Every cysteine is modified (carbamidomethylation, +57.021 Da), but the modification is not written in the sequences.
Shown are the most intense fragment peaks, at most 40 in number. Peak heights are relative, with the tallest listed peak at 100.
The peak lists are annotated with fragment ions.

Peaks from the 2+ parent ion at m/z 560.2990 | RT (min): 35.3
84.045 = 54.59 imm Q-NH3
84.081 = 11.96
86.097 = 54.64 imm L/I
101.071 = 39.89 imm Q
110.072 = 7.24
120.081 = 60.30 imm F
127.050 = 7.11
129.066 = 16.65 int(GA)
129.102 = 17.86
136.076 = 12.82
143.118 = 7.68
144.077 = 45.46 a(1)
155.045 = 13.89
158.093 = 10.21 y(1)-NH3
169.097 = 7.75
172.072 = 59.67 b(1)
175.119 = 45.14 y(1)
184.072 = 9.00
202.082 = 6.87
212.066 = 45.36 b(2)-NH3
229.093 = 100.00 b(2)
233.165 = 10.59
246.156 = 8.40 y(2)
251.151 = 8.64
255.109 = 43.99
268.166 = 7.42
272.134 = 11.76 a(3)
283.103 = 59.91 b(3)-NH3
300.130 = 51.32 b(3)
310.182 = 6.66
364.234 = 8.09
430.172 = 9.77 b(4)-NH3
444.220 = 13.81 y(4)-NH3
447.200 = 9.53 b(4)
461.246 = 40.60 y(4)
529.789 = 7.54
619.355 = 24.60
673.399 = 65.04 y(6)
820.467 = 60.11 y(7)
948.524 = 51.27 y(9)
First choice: [Carbamyl]-QGAFLVNTAR
P(correct): 99%
Other contenders: none
Modified residues: carbamylation on the N-terminus
Formula: C48H78N16O15
Monoisotopic mass: 1118.5833 Da
Backbone bonds with an ion: 7 of 9
Source protein: C-terminal-binding protein 1 (CTBP1, Q13363)
Protein positions: 257-266
Organism: Homo sapiens

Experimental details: The sample was taken from Homo sapiens. Recorded for this sample: material: lung tissue; clinical group: lung squamous cell carcinoma tumor; method: label-free LC-MS/MS, Q Exactive, basic reversed-phase fractionation; fraction: bRPLC fraction 03. Proteolysis: trypsin. Fragmentation type: HCD.